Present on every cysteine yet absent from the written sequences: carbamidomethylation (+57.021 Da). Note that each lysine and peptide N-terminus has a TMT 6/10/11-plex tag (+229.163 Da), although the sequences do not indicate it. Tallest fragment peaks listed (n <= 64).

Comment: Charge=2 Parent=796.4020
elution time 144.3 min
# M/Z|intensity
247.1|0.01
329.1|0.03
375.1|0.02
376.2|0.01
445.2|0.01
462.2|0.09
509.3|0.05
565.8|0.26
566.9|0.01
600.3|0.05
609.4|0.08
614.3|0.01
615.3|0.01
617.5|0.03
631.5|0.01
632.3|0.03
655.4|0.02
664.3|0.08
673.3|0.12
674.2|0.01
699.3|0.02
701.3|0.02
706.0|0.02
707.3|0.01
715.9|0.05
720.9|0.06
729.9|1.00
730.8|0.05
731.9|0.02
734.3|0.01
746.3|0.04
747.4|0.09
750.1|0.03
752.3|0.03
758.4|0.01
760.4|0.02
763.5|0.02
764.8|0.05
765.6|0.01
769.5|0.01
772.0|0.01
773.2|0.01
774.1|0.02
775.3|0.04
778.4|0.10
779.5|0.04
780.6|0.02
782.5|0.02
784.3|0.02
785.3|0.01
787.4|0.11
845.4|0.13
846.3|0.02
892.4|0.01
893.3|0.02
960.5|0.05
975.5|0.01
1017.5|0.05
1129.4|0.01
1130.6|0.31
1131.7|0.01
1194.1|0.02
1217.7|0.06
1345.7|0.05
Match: GTTQEVDGLSQID (0.99)
Modifications: only the fixed ones
Chemical formula: C63[13C]4H111N16[15N]O27
Monoisotopic mass: 1590.7940 Da
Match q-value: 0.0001
Taxon: Rattus norvegicus
Precursor neutral mass: 1590.789 Da
Termini: one end was not made by the enzyme
Fragment annotation: y2 247.1, y4 462.2, b4-NH3 600.3, b4 617.5, y6 632.3, b5 746.3, y7 747.4, parent-H2O^2 787.4, b6 845.4, b6+i 846.3, b7 960.5, b8 1017.5, b9 1130.6, b9+i 1131.7, b10 1217.7, b11 1345.7

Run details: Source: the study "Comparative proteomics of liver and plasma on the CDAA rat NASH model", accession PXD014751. The sample derives from Rattus norvegicus. The sample: strain: Han Wistar (RjHan:WI); time: 12 weeks on diet; diet: CDAA and CSAA animals mixed in one TMT plex. The enzyme used for digestion was trypsin. Fragmentation: CID; instrument: Orbitrap Fusion Lumos. Fragment tolerance: 0.5 m/z.